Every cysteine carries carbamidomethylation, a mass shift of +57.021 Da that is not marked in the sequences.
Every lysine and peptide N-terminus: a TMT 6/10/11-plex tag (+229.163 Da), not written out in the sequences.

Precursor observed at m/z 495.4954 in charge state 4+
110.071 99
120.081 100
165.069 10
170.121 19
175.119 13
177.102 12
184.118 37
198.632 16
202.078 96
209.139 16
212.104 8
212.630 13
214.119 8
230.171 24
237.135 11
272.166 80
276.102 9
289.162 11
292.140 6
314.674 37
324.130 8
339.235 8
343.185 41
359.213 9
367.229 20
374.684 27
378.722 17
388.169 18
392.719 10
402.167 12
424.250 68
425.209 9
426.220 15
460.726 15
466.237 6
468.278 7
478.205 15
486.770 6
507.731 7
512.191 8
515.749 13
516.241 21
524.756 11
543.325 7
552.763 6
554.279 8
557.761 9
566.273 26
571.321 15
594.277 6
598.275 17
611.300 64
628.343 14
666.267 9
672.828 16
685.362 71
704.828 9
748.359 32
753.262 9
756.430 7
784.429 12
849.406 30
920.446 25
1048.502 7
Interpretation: HGFGGVM(+15.99)QATHGQHNR
Probability: 99%
Competing matches: n/a
PTMs: oxidation on M7; Formula: C80[13C]4H128N29[15N]O24S; Error: -0.9 ppm; Matched intensity: 70%; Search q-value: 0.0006; Neutral mass: 1977.952 Da; Order taken from the database: none
Peaks accounted for: 175.119 y1, 289.162 y2, 426.220 y3, 554.279 y4, 611.300 y5, 748.359 y6, 374.684 y6^2, 849.406 y7, 425.209 y7^2, 920.446 y8, 460.726 y8^2, 1048.502 y9, 524.756 y9^2, 598.275 y10^2, 704.828 y13^2, 367.229 b1, 184.118 b1^2, 424.250 b2, 212.630 b2^2, 571.321 b3, 628.343 b4, 314.674 b4^2, 685.362 b5, 343.185 b5^2, 784.429 b6, 392.719 b6^2, 466.237 b7^2, 594.277 y5-NH3, 515.749 y9-H2O^2, 516.241 y9-NH3^2, 566.273 y10-CH4SO^2, 672.828 y13-CH4SO^2, 339.235 a1, 543.325 a3, 756.430 a6, 214.119 int GGV, 276.102 int M(+15.99)Q, 110.071 imm. H, 120.081 imm. F, 230.171 tag ion

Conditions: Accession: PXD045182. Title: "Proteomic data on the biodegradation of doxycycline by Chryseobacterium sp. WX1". The sample derives from Chryseobacterium sp. P567. The sample: strain: WX1; material: cells; time: 24 h; medium: doxycycline degradation medium. The protease used was trypsin. Spectra were acquired by HCD fragmentation; the instrument was Orbitrap Exploris 480.